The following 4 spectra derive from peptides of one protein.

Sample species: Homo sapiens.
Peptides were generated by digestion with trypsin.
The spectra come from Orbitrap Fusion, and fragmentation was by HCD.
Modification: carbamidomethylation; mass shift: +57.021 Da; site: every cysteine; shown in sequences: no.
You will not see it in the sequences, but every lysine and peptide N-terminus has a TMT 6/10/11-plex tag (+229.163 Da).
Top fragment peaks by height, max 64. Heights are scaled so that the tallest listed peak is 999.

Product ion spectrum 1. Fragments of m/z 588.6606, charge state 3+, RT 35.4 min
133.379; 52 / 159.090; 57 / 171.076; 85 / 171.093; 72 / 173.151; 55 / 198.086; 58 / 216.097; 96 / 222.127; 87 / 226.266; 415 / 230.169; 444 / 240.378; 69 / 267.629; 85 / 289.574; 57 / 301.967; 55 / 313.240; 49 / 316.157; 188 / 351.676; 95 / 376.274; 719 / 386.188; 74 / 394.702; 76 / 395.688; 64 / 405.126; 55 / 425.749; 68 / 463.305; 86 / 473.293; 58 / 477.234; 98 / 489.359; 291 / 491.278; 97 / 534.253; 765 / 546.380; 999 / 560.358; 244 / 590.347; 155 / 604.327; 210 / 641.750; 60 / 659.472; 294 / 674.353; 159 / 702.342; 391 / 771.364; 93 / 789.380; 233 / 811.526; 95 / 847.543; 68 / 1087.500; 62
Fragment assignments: y1 376.27, y2 489.36, y3 546.38, y6 847.54, b2 477.23, b3 534.25, b5 702.34, b6 789.38, b6-H2O 771.36, b9-H2O 1087.50, a5 674.35, int(SQ-H2O) 198.09, int(SQ) 216.10, intact tag 230.17
Matches:
  SCGPASQSTLGLK, probability 0.99

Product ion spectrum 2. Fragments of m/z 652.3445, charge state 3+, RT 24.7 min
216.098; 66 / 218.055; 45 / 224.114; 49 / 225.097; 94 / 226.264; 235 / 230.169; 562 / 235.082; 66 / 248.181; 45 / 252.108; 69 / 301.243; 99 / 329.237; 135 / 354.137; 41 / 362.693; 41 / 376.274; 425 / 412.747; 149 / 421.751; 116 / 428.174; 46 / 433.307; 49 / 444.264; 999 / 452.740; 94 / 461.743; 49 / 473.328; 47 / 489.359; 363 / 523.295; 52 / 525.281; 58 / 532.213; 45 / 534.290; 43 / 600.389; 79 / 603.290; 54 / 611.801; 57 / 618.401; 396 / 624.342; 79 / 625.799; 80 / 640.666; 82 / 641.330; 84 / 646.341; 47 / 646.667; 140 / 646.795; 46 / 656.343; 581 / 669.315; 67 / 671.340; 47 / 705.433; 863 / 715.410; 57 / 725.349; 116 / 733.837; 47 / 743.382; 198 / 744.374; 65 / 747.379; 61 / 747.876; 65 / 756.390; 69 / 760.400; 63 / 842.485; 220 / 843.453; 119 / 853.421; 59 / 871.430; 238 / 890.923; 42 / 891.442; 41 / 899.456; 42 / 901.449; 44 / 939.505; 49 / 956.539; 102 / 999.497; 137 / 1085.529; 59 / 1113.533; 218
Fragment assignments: y1 376.27, y2 489.36, y3 618.40, y4 705.43, y5 842.49, y5 2+ 421.75, y6 956.54, y11 2+ 756.39, b1 329.24, b2 444.26, b4 656.34, b5 743.38, b6 871.43, b7 999.50, b8 1113.53, b9 2+ 625.80, b10 2+ 669.32, b11 2+ 733.84, y3-H2O 600.39, y5-H2O 2+ 412.75, y6-NH3 939.51, y7-NH3 2+ 534.29, y11-H2O 2+ 747.38, y11-NH3 2+ 747.88, b6-H2O 853.42, a1 301.24, precursor-H2O 3+ 646.34, precursor-NH3 3+ 646.67, int(SQ) 216.10, int(NH-CO) 224.11, int(HS) 225.10, int(NH) 252.11, int(HSE) 354.14, int(PDSQ) 428.17, intact tag 230.17
Matches:
  VDPDSQQNHSEIK, probability 0.99

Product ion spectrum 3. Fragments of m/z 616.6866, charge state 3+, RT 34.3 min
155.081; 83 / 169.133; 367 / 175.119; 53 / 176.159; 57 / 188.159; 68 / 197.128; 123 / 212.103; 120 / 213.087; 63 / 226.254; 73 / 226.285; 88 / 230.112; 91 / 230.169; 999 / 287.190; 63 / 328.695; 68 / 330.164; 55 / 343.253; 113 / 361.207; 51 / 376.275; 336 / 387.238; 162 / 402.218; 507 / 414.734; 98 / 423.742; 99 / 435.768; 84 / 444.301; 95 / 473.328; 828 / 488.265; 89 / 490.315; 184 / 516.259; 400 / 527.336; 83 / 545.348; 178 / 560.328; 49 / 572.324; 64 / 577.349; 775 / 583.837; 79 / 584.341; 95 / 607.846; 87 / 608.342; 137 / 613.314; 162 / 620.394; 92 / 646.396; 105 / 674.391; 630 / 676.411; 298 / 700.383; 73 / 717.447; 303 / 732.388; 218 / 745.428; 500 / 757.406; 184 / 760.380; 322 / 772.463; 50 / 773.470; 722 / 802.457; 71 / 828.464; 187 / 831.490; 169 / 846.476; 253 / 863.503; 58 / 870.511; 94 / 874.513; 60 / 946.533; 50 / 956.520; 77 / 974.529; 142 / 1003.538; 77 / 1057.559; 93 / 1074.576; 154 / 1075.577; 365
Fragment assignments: y1 376.28, y2 490.32, y3 577.35, y4 676.41, y5 773.47, y5 2+ 387.24, y6 874.51, b1 343.25, b2 444.30, b3 545.35, b4 674.39, b5 745.43, b6 846.48, b7 974.53, b8 1075.58, y3-NH3 560.33, b3-H2O 527.34, b6-H2O 828.46, b7-H2O 956.52, b8-H2O 1057.56, a4 646.40, a7 946.53, int(PV-CO) 169.13, int(PV) 197.13, int(TQ-H2O) 212.10, int(TQ) 230.11, intact tag 230.17
Matches:
  LTTEATQTPVSNK, probability 0.99

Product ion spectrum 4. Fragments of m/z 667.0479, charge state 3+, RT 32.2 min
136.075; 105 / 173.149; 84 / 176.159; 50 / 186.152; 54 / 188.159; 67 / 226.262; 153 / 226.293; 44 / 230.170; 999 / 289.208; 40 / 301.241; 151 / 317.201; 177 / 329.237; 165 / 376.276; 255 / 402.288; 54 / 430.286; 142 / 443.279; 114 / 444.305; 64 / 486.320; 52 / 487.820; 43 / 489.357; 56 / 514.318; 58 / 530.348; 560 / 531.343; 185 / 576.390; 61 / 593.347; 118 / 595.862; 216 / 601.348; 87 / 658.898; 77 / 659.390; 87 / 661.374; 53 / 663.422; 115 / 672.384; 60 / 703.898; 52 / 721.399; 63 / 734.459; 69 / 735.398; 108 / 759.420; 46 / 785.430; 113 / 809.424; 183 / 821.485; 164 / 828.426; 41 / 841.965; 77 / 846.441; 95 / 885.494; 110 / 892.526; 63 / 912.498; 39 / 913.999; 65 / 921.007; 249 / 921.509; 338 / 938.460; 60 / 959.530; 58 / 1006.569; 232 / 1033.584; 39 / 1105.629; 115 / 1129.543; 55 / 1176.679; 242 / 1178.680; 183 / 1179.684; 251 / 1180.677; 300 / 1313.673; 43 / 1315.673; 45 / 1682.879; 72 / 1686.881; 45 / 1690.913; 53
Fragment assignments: y1 376.28, y3 530.35, y4 2+ 444.31, y5 2+ 487.82, y6 2+ 531.34, y7 2+ 595.86, y9 2+ 703.90, y10 2+ 785.43, y11 2+ 841.97, b1 317.20, b2 430.29, b3 593.35, b5 809.42, b6 938.46, b9 2+ 735.40, a1 289.21, a2 402.29, precursor-NH3 3+ 661.37, Y immonium 136.08, intact tag 230.17
Matches:
  SLYTDESSKPGK, probability 0.99

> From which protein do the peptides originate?
Nucleolar and spindle-associated protein 1 (NUSAP1, Q9BXS6).

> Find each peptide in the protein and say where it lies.
VDPDSQQNHSEIK (97-109), SLYTDESSKPGK (163-174), SCGPASQSTLGLK (255-267), LTTEATQTPVSNK (342-354).

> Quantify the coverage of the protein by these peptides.
51 of 441 amino acid residues (12%).